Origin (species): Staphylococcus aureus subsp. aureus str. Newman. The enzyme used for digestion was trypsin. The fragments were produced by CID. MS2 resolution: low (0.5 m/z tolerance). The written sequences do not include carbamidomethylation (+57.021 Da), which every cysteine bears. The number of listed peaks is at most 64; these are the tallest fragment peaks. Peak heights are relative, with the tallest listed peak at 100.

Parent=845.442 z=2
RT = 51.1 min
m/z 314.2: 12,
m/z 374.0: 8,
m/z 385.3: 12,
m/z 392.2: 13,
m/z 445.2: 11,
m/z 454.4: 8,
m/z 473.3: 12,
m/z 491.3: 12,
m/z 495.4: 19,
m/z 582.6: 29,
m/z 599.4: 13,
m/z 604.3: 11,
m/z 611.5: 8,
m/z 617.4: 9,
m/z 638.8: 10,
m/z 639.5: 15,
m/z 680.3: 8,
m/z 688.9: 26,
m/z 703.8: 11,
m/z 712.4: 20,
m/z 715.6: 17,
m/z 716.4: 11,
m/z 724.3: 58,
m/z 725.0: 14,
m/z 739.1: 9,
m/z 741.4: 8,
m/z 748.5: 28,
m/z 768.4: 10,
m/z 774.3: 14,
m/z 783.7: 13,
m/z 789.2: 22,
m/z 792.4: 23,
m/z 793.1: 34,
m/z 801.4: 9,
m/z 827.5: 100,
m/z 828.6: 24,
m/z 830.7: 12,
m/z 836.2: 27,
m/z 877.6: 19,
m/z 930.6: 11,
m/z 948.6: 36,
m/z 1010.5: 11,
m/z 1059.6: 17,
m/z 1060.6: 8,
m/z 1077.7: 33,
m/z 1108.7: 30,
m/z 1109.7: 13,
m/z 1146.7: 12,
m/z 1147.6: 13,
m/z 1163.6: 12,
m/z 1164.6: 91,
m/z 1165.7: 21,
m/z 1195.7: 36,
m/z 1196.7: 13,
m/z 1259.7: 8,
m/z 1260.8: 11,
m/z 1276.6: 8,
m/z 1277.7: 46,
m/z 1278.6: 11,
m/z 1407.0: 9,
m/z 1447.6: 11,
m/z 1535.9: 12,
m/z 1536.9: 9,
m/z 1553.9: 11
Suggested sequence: IEAVLSEAER[Label:13C(6)15N(4)]SPNEK[Label:13C(6)15N(2)] (prob. 99%)
Modified residues: a heavy SILAC label on R10 and a heavy SILAC label on K15
Molecular formula: C58[13C]12H118N14[15N]6O27
Theoretical neutral mass: 1688.8700 Da
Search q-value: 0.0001
Protein: Transcription termination/antitermination protein NusA (nusA, A0A0H3K8E2)
Protein positions: 158-172
Taxon: Staphylococcus aureus
Precursor neutral mass: 1688.869 Da
Ion assignments: y10 at 1164.6, y13++ at 724.3, y11 at 1277.7, y8 at 948.6, b11 at 1195.7, y9 at 1077.7, b10 at 1108.7, y6 at 748.5, y12++ at 688.9, y14++ at 789.2, y10 M+1 at 1165.7, y7 at 877.6, y4 at 495.4, y9-H2O at 1059.6, y11++ at 639.5, b10 M+1 at 1109.7, b11 M+1 at 1196.7, y10-NH3 at 1147.6, b14 at 1535.9, a4 at 385.3, b3 at 314.2, y10-H2O at 1146.7, y11 M+1 at 1278.6, y8-H2O at 930.6, b14 M+1 at 1536.9